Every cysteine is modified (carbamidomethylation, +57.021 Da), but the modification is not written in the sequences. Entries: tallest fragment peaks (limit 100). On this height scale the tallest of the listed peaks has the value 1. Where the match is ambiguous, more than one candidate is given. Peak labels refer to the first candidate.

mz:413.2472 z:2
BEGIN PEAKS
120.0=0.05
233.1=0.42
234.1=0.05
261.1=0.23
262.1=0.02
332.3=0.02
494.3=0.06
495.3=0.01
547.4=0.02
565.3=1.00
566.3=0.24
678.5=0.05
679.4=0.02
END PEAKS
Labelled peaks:
- a2, 233.1
- b2, 261.1
- b3, 332.3
- y4, 494.3
- y4 M+1, 495.3
- y5-H2O, 547.4
- y5, 565.3
- b5, 566.3
- y6, 678.5
- b6, 679.4
Peptide: FLASFLK
Confidence in the match: 99%
Runners-up: none close
Modifications: none
Chemical formula: C42H64N8O9
Calculated monoisotopic mass: 824.4796 Da
Mass error: +0.3 ppm
Intensity explained: 94%
Cleavages seen: 5 of 6
Source protein: Lppt protein (mhp384, Q600S0)
Organism: Mesomycoplasma hyopneumoniae
Precursor neutral mass: 824.480 Da
Residues the ladder does not order: S4-F5

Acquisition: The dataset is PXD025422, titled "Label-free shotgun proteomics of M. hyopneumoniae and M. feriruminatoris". The study's record names Mesomycoplasma hyopneumoniae 232 and Mycoplasma feriruminatoris. Sample conditions: strain: 232; material: cells; medium: Hayflick medium without glucose with 0.5% sodium pyruvate; time: 48 h growth. The digest was prepared with trypsin. MS instrument: LTQ Orbitrap Velos | fragmentation: CID. Expect fragment mass errors of up to 0.5 m/z.